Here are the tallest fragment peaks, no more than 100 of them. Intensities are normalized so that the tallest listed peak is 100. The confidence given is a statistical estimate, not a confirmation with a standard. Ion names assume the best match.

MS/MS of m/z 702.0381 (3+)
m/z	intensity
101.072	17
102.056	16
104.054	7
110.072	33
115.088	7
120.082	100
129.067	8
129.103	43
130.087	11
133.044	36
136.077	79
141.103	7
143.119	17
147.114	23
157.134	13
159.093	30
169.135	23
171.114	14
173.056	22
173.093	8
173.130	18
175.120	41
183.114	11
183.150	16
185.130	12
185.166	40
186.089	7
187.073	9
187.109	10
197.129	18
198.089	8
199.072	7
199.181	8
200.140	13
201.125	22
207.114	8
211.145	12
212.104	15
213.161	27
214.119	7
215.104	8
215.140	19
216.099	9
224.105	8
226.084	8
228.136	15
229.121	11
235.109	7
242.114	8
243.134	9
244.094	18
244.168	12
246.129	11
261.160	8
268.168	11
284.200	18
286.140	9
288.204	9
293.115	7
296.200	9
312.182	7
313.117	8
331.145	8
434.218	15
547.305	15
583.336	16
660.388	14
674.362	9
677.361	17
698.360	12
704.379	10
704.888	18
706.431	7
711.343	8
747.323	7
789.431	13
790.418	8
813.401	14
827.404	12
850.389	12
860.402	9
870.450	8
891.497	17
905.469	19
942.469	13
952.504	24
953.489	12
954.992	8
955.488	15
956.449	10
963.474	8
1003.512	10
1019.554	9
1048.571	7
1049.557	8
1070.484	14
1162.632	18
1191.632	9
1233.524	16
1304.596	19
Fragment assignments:
  175.120 y_1 +R
  434.218 y_3 +VC[+57.0215]
  547.305 y_4 +L
  660.388 y_5 +L
  789.431 y_6 +E
  952.504 y_7 +Y
  1162.632 y_9 +PI
  674.362 y_11^2 +NA
  213.161 b_2 +VI
  942.469 b_9
  185.166 a_2
  102.056 Imm-E
  120.082 Imm-F
  133.044 Imm-C(cam)
  136.077 Imm-Y
Assignment: VIEGFNPNAPIYELLVC[+57.0215]R
Est. probability: 99%
Next best: nothing close
Modifications: carbamidomethylation on C17
Matched intensity: 30%
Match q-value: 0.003
From protein: GTPase activating protein BUD2 (BUD2, Q5A506)
Residues: 174-191
Organism: Candida albicans
Precursor neutral mass: 2103.092 Da
Stretches of unproven order: V1-I2, E3-P7, N8-A9, P10-I11, V16-C17

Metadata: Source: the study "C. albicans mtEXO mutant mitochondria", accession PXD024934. The origin of the sample is Candida albicans. Experimental condition: material: isolated mitochondria; extract: FASP trypsin digest. Digestion was done with trypsin. Mass spectrometer LTQ Orbitrap Elite, fragmentation HCD.